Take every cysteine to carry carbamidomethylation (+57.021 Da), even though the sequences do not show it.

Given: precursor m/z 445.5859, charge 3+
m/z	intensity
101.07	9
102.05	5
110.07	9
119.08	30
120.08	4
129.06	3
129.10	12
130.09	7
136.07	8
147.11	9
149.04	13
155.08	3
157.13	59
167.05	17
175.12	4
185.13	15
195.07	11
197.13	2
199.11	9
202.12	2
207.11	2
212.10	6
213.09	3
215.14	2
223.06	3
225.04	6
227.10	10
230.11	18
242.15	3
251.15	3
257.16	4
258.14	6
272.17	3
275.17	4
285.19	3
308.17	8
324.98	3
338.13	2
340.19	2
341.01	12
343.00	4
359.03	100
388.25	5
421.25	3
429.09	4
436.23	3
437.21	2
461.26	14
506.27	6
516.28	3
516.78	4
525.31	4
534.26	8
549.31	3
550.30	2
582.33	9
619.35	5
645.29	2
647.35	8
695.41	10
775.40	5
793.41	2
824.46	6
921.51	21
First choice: ALTQPELGHLQK - 0.99
Mods: none
Elemental formula: C59H99N17O18
Explained intensity: 44%
Cleavages seen: 9 of 11
Source protein: Large ribosomal subunit protein uL3c (rpl3, A0T0H8)
Residues: 60-71
Protein's organism: Phaeodactylum tricornutum
Neutral mass: 1333.736 Da
Fragment matches:
101.07	9	Q immonium
102.05	5	E immonium
110.07	9	H immonium
119.08	30	unknown
120.08	4	unknown
129.06	3	unknown
129.10	12	y1-H2O
130.09	7	y1-NH3
136.07	8	unknown
147.11	9	y1
149.04	13	unknown
155.08	3	unknown
157.13	59	a2
167.05	17	unknown
175.12	4	unknown
185.13	15	b2
195.07	11	unknown
197.13	2	unknown
199.11	9	unknown
202.12	2	unknown
207.11	2	unknown
212.10	6	unknown
213.09	3	unknown
215.14	2	unknown
223.06	3	unknown
225.04	6	unknown
227.10	10	unknown
230.11	18	unknown
242.15	3	unknown
251.15	3	unknown
257.16	4	y2-H2O
258.14	6	y2-NH3
272.17	3	unknown
275.17	4	y2
285.19	3	unknown
308.17	8	int(LGH)
324.98	3	unknown
338.13	2	unknown
340.19	2	int(PEL)
341.01	12	unknown
343.00	4	unknown
359.03	100	unknown
388.25	5	y3
421.25	3	int(LGHL)
429.09	4	unknown
436.23	3	int(GHLQ)
437.21	2	int(ELGH)
461.26	14	y8++
506.27	6	unknown
516.28	3	y9-H2O++
516.78	4	y9-NH3++
525.31	4	y4
534.26	8	int(PELGH)
549.31	3	unknown
550.30	2	unknown
582.33	9	y5
619.35	5	unknown
645.29	2	unknown
647.35	8	int(PELGHL)
695.41	10	y6
775.40	5	unknown
793.41	2	unknown
824.46	6	y7
921.51	21	y8

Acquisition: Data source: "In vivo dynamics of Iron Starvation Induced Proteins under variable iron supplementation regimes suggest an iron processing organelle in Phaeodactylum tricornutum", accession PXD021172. Species: Phaeodactylum tricornutum. Recorded for this sample: material: cells. The digesting enzyme was trypsin. Acquisition was done on Q Exactive Plus.